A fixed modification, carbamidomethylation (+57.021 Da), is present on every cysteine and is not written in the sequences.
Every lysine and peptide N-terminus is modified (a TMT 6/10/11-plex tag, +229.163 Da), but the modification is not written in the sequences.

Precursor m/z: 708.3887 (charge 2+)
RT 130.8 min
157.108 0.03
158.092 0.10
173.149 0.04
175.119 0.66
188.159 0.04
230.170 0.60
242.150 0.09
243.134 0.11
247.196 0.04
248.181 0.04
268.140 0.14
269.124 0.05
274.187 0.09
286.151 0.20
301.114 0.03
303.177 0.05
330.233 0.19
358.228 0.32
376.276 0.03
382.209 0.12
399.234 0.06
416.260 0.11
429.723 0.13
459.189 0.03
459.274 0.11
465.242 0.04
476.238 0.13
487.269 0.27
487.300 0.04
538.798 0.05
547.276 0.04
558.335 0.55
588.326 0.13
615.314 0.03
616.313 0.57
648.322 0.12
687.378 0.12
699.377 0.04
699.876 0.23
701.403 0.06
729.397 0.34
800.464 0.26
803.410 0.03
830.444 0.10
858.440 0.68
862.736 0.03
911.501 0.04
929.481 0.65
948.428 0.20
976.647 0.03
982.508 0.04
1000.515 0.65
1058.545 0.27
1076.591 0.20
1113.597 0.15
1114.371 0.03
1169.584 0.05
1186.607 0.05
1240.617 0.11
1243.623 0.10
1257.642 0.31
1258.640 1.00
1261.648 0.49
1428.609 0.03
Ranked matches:
#1 QEELEAALQR | 99%
Mods: only the fixed ones | Elemental formula: C57[13C]4H103N16[15N]O21 | Calculated monoisotopic mass: 1414.7619 Da | Intensity explained: 66% | Bonds covered: 9 of 9 | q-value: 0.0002 | Precursor neutral mass: 1414.763 Da | Order not fixed by the main ion series: none
Assignments:
175.119  y1
303.177  y2
416.260  y3
487.300  y4
558.335  y5
687.378  y6
800.464  y7
1058.545  y9
358.228  b1
487.269  b2
616.313  b3
729.397  b4
858.440  b5
929.481  b6
1000.515  b7
1113.597  b8
157.108  y1-H2O
158.092  y1-NH3
286.151  y2-NH3
399.234  y3-NH3
911.501  y8-H2O
982.508  b7-H2O
330.233  a1
459.274  a2
701.403  a4
830.444  a5
699.377  prec-H2O++
699.876  prec-NH3++
242.150  int LQ
243.134  int EL
230.170  cleaved tag

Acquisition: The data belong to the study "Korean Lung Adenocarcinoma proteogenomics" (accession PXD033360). Sample source (organism): Homo sapiens. The sample: material: lung tissue; clinical group: never-smoker lung adenocarcinoma without EGFR or ALK alteration; extract: tryptic peptides, high-pH reversed-phase fraction, global proteome; fraction: 19. Cleavage enzyme: trypsin. Fragmentation was carried out by HCD, with Q Exactive as the instrument.